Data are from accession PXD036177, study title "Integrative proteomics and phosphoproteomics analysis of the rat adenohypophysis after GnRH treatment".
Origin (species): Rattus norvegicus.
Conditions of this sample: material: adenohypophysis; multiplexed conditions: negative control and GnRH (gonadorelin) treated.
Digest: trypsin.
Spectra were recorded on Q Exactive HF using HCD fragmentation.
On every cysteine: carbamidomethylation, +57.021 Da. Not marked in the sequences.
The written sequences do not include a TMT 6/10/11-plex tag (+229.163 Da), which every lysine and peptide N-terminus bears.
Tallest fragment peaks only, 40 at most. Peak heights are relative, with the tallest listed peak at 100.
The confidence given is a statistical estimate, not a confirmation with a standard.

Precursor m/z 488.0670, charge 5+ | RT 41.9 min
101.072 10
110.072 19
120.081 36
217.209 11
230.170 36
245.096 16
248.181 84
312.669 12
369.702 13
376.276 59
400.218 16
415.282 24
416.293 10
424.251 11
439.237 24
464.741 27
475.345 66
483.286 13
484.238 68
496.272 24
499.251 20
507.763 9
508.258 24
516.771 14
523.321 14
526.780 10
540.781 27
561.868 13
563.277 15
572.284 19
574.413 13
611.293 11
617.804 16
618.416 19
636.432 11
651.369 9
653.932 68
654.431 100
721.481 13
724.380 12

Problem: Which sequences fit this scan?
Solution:
  GHVFEESQVAGTPM[Oxidation]FVVK, 0.99

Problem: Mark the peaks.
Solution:
376.276: y1
475.345: y2
574.413: y3
721.481: y4
483.286: y6(2+)
424.251: b2
523.321: b3
400.218: b5(2+)
464.741: b6(2+)
508.258: b7(2+)
572.284: b8(2+)
499.251: b7-H2O(2+)
563.277: b8-H2O(2+)
101.072: immonium Q
110.072: immonium H
120.081: immonium F
230.170: intact tag

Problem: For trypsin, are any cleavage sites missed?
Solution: No, none.

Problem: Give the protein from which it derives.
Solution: Elongation factor 2 (Eef2, P05197), residues 768 to 785 (not unique: other genes encoding it, 1).

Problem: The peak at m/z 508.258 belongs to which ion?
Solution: The m/z 508.258 peak is b7(2+), meaning the first 7 residues (GHVFEES), charge 2+.